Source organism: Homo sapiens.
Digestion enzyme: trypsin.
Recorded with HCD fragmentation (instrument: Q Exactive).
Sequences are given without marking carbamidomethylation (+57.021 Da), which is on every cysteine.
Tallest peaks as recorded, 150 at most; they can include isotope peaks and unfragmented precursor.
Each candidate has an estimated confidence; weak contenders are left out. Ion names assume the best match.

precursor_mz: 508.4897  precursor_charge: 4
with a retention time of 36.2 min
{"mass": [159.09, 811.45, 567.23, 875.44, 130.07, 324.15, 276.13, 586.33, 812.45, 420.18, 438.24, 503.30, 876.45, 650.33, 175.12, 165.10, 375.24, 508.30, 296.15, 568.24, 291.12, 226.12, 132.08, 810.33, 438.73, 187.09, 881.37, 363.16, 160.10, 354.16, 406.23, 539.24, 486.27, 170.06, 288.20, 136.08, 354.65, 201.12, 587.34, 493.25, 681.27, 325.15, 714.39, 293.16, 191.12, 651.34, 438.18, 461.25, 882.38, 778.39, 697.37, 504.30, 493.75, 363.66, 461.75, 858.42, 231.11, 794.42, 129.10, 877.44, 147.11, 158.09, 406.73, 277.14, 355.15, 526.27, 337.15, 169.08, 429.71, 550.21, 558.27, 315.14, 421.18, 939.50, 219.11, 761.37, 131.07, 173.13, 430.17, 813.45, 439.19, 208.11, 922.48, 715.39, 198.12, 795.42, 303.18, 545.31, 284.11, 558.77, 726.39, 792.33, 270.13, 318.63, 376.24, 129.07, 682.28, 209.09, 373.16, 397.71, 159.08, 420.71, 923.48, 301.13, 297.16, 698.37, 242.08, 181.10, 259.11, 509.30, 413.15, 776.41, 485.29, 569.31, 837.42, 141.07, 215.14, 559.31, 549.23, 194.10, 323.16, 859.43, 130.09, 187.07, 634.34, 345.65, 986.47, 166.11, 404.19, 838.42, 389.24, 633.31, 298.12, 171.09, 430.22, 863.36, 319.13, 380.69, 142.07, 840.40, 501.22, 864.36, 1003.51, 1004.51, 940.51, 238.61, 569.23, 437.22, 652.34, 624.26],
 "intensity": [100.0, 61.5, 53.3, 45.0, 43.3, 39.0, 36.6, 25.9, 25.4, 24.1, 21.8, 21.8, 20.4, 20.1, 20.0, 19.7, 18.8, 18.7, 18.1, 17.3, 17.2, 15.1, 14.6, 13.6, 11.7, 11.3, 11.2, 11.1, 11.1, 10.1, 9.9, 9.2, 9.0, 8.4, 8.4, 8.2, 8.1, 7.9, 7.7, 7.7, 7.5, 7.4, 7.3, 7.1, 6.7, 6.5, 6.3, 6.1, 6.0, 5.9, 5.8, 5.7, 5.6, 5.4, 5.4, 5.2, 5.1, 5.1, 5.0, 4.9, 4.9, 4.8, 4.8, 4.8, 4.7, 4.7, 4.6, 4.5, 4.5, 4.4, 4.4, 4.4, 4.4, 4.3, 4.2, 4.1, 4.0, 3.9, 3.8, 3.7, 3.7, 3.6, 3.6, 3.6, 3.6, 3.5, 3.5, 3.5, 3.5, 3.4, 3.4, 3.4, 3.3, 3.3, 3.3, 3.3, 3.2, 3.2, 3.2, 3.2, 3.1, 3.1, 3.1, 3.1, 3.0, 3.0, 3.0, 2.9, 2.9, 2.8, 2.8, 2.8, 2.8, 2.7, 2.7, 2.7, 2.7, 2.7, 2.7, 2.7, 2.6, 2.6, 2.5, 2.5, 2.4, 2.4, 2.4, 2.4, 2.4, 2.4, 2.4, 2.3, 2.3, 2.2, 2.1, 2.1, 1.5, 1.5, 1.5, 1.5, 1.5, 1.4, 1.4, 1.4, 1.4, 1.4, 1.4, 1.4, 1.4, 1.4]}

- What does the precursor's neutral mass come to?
  2029.930 Da, where the mass equals 4 times (m/z − 1.00728).

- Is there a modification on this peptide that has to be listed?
  Yes, it bears oxidation on M12.

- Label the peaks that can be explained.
  175.12 is y1 +R | 288.20 is y2 +L | 375.24 is y3 +S | 503.30 is y4 +Q | 650.33 is y5 +M[+15.9949] | 778.39 is y6 +Q | 875.44 is y7 +P | 1003.51 is y8 +Q | 324.15 is b2 +HW | 567.23 is b4 +NE | 810.33 is b6 +WG | 881.37 is b7 +A | 158.09 is y1-NH3 | 485.29 is y4-H2O | 486.27 is y4-NH3 | 586.33 is y5-CH4SO | 633.31 is y5-NH3 | 714.39 is y6-CH4SO | 761.37 is y6-NH3 | 380.69 is y6-H2O^2+ | 811.45 is y7-CH4SO | 858.42 is y7-NH3 | 429.71 is y7-NH3^2+ | 939.50 is y8-CH4SO | 493.25 is y8-H2O^2+ | 420.18 is b3-H2O | 549.23 is b4-H2O | 550.21 is b4-NH3 | 792.33 is b6-H2O | 863.36 is b7-H2O | 296.15 is a2 | 539.24 is a4 | 129.07 is int GA | 173.13 is int SL-CO | 191.12 is int AF-CO | 198.12 is int QP-CO | 201.12 is int SL | 219.11 is int AF | 226.12 is int QP | 276.13 is int FQ | 301.13 is int WN | 315.14 is int WGA | 373.16 is int PQM[+15.9949] | 404.19 is int GAFQ | 430.17 is int WNE | 159.09 is immonium W | 160.10 is immonium W isotope | 277.14 is int FQ isotope | 297.16 is a2 isotope | 325.15 is b2 isotope | 376.24 is y3 isotope | 421.18 is b3-H2O isotope | 493.75 is y8-H2O^2+ isotope | 504.30 is y4 isotope | 568.24 is b4 isotope | 587.34 is y5-CH4SO isotope | 651.34 is y5 isotope | 652.34 is y5 2nd isotope | 715.39 is y6-CH4SO isotope | 812.45 is y7-CH4SO isotope | 813.45 is y7-CH4SO 2nd isotope | 859.43 is y7-NH3 isotope | 864.36 is b7-H2O isotope | 876.45 is y7 isotope | 882.38 is b7 isotope | 940.51 is y8-CH4SO isotope | 1004.51 is y8 isotope

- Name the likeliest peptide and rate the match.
  HWNEWGAFQPQM[+15.9949]QSLR (very high, 99%)